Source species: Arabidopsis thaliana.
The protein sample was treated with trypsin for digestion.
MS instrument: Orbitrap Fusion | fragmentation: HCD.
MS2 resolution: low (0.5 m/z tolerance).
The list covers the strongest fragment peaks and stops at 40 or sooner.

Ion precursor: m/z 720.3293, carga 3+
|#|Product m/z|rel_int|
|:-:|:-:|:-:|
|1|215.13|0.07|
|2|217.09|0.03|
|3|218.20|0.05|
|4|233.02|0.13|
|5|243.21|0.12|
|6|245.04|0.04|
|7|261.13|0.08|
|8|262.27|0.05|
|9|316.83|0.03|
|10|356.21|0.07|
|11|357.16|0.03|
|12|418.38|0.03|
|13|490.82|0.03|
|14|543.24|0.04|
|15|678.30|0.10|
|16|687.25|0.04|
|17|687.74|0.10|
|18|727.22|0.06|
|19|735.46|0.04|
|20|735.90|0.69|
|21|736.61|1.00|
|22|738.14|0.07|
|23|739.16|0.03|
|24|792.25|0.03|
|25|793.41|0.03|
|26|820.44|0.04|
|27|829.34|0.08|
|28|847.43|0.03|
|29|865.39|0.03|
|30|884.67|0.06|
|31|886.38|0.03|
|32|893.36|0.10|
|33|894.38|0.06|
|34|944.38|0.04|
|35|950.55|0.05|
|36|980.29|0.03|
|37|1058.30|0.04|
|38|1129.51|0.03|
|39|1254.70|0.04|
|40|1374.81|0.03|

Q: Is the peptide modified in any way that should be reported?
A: None to report.

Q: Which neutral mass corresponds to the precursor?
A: Computed: 2157.966 Da. Method: (m/z − 1.00728) × 3.

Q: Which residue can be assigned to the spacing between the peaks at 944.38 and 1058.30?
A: The gap is 113.92, which matches asparagine (N), residue mass 114.04.

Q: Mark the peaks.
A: y2+ (218.20), y4+ (418.38), y6+ (678.30), y8+ (944.38), y9+ (1058.30), y10+ (1129.51), y12++ (687.74), y13++ (735.90), y15++ (829.34), y16++ (893.36), b2+ (261.13), b3-H2O+ (356.21), b8-H2O+ (865.39), a2+ (233.02), b2-H2O+ or b4-H2O++ (243.21)

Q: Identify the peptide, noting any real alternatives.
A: EMLEGEPPFANHEPYEAAK 99%

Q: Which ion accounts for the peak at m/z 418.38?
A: Peak m/z 418.38 -> y4+: the last 4 residues (EAAK), charge 1+.

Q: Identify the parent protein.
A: Serine/threonine-protein kinase VIK (VIK, Q9XI87), residues 358 to 376.

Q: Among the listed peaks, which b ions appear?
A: b2.